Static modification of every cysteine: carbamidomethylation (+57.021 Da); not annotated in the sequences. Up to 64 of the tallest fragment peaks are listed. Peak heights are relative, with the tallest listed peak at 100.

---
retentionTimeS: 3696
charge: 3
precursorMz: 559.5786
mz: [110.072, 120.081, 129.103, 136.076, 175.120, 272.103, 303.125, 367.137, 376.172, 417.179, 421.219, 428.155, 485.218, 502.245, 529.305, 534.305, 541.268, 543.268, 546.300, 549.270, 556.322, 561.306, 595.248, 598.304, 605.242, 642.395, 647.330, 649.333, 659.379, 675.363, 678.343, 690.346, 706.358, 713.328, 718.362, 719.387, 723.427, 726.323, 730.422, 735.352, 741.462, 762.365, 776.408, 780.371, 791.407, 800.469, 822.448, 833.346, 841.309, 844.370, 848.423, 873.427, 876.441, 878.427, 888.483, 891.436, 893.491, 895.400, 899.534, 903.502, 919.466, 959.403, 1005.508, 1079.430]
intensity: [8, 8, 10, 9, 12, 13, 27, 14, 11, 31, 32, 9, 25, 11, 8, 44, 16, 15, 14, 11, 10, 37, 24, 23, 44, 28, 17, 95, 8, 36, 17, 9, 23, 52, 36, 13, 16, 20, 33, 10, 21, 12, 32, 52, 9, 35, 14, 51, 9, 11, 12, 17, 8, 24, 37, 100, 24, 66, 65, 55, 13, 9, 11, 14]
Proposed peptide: THHNDLDMDLYM[Oxidation]R
Reliability: confident
Elemental formula: C69H105N21O24S2
Monoisotopic mass: 1675.7083 Da
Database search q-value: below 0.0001
Protein's organism: Toxoplasma gondii
Residues the ladder does not order: T1-H3, N4-D5, Y11-M12
Annotation: immonium H = 110.072 | immonium Y = 136.076 | y1 = 175.120 | b5^2+ = 303.125 | HND internal = 367.137 | b3 = 376.172 | b7^2+ = 417.179 | y3-CH4SO = 421.219 | y3 = 485.218 | y4-CH4SO = 534.305 | y4 = 598.304 | b5 = 605.242 | y5-CH4SO = 649.333 | y5 = 713.328 | y6-CH4SO = 780.371 | b7 = 833.346 | y6 = 844.370 | y7-CH4SO = 895.400 | y7 = 959.403 | b9 = 1079.430

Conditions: The study's record names Homo sapiens and Toxoplasma gondii RH. The sample: strain: RH AP2XII-1 mAID / AP2XI-2 mAID; material: infected human foreskin fibroblast cells; genotype: AP2XII-1 and AP2XI-2 conditional double knockdown (auxin-inducible degron); treatment: indole-3-acetic acid (AP2 depletion); time: 48 h; medium: DMEM with 10% fetal bovine serum. Cleaved with trypsin. MS instrument: Q Exactive HF.